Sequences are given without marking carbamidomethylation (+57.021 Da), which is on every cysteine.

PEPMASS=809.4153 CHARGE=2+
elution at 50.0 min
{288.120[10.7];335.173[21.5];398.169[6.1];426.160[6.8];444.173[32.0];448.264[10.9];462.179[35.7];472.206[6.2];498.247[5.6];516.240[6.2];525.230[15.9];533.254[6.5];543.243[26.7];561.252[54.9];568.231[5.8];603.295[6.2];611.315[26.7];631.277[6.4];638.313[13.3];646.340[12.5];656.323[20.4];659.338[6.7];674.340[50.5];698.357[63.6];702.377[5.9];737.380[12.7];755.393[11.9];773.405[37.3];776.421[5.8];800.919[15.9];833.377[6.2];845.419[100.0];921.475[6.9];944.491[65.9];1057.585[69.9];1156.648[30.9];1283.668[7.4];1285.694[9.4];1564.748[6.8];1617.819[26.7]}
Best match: ASSSQ[Deamidated]VLVFSYIGMK 0.98
Ions assigned: 335.17 y3 | 398.17 int. FSY | 444.17 b5-H2O | 448.26 y4 | 462.18 b5 | 533.25 a6 | 543.24 b6-H2O | 561.25 b6 | 611.32 y5 | 646.34 a7 | 656.32 b7-H2O | 674.34 b7 | 698.36 y6 | 755.39 b8-H2O | 773.41 b8 | 845.42 y7 | 944.49 y8 | 1057.59 y9 | 1156.65 y10 | 1283.67 b12 | 1285.69 y11 | 1617.82 precursor

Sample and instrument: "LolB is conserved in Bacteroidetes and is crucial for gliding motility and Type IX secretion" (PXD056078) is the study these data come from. Organism: Flavobacterium johnsoniae. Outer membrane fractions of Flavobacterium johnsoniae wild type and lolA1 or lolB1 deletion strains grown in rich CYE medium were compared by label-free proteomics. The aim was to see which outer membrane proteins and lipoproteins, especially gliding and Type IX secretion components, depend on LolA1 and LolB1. Enzyme: trypsin. The peptides were measured on timsTOF Pro.